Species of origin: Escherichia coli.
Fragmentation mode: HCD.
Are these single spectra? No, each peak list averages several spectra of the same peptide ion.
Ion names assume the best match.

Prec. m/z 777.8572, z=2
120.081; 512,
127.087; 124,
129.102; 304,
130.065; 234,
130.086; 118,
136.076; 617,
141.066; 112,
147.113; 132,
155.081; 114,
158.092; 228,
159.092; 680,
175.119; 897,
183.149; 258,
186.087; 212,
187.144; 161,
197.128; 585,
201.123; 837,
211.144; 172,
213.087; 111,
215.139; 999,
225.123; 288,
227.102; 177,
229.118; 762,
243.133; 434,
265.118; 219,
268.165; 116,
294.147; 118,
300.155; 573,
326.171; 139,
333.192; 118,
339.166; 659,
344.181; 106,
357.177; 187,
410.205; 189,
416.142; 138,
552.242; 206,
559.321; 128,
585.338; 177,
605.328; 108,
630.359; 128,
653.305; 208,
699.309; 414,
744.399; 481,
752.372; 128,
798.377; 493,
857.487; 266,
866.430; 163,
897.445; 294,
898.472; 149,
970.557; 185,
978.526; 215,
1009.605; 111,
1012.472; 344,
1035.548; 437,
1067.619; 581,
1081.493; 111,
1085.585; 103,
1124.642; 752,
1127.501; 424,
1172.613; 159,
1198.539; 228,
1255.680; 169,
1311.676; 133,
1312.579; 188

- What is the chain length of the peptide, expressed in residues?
  The peptide is 13 residues long.

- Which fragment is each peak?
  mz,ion
175.119,y1 +R
552.242,y4 +S(+27.99)FD
699.309,y5 +F
798.377,y6 +V
897.445,y7 +V
1012.472,y8 +D
1127.501,y9 +D
1198.539,y10 +A
1312.579,y11 +N
243.133,b2 +EL
357.177,b3 +N
158.092,y1-17
225.123,b2-18
339.166,b3-18
410.205,b4-18
215.139,a2
416.142,internal NADD
120.081,Imm-F

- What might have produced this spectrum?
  {"ELNADDVVFS(+27.99)FDR": 0.99}

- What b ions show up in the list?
  b2 and b3.

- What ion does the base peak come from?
  For m/z 215.139, the assignment is a2: the first 2 residues (EL), charge 1+, minus CO.

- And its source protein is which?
  Dipeptide-binding protein (dppA, P23847), residues 112 to 124.

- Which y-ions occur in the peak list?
  y1, y4, y5, y6, y7, y8, y9, y10 and y11.